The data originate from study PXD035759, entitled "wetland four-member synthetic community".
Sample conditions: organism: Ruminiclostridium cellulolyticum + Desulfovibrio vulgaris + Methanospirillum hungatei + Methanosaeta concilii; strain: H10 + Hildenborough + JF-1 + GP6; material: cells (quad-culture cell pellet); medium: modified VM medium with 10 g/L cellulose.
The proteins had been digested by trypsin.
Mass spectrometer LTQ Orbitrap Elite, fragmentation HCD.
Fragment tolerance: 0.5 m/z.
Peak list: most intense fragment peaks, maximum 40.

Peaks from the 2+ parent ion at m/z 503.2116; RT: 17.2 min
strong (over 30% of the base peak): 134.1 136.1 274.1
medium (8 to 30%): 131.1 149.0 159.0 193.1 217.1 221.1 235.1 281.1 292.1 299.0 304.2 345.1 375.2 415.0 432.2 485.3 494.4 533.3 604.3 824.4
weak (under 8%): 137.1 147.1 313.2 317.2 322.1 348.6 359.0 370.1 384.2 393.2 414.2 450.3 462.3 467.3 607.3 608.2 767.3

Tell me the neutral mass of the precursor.
1004.409 Da, the result of (m/z minus 1.00728) times 2.

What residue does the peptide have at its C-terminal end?
Aspartate, symbol D.

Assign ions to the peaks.
134.1 (y1 +D) | 235.1 (y2 +T) | 292.1 (y3 +G) | 450.3 (y5 +SA) | 221.1 (b2 +YG) | 384.2 (b3 +Y) | 485.3 (b4 +T) | 217.1 (y2-H2O) | 274.1 (y3-H2O) | 345.1 (y4-H2O) | 432.2 (y5-H2O) | 604.3 (y7-H2O) | 767.3 (y8-H2O) | 824.4 (y9-H2O) | 467.3 (b4-H2O) | 193.1 (a2) | 494.4 (p-H2O(2+))

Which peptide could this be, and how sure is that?
YGYTASAGTD 99%